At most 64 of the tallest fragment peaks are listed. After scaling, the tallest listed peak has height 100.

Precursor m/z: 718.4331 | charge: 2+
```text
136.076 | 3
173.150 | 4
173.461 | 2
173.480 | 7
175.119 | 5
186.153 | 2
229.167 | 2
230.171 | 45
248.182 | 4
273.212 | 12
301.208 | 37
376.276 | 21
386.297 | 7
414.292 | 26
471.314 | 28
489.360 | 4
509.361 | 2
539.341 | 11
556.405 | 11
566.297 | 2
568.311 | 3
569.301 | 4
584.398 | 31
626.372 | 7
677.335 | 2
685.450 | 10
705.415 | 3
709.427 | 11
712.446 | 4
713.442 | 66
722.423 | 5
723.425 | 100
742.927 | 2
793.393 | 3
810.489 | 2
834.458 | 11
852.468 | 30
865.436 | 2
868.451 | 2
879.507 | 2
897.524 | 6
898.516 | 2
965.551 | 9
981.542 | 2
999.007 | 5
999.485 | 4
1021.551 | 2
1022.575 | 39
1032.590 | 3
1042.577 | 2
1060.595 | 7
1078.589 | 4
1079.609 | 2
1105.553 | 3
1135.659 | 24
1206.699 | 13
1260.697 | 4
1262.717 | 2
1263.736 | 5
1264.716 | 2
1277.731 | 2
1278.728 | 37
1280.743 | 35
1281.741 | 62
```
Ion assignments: 376.276 is y1, 539.341 is y2, 626.372 is y3, 723.425 is y4, 852.468 is y5, 965.551 is y6, 1022.575 is y7, 1135.659 is y8, 301.208 is b1, 414.292 is b2, 471.314 is b3, 584.398 is b4, 713.442 is b5, 810.489 is b6, 897.524 is b7, 1060.595 is b8, 705.415 is y4-H2O, 834.458 is y5-H2O, 1042.577 is b8-H2O, 273.212 is a1, 386.297 is a2, 556.405 is a4, 685.450 is a5, 1032.590 is a8, 709.427 is precursor-H2O++, 136.076 is immonium Y, 230.171 is intact tag
Potential peptides: {"[TMT6plex]-ALGIEPSYK[TMT6plex]": "99%"}
PTMs: a TMT 6/10/11-plex tag on the N-terminus and a TMT 6/10/11-plex tag on K9
Elemental formula: C61[13C]8H112N12[15N]2O18
Calculated monoisotopic mass: 1434.8488 Da
Precursor mass error: +2.0 ppm
Cleavages seen: 8 of 8
Species: Chlamydomonas reinhardtii
Observed mass: 1434.852 Da
Order taken from the database: none

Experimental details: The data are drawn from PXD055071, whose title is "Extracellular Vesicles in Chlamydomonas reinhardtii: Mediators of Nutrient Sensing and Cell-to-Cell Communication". Species of origin: Chlamydomonas reinhardtii. Cells grown in TAP or nitrogen-free TAP under continuous light at 25 °C; extracellular vesicles isolated from culture medium and proteins analysed by LC-MS/MS on an Orbitrap Fusion. Digested with trypsin. Instrument = Orbitrap Fusion; fragmentation = HCD.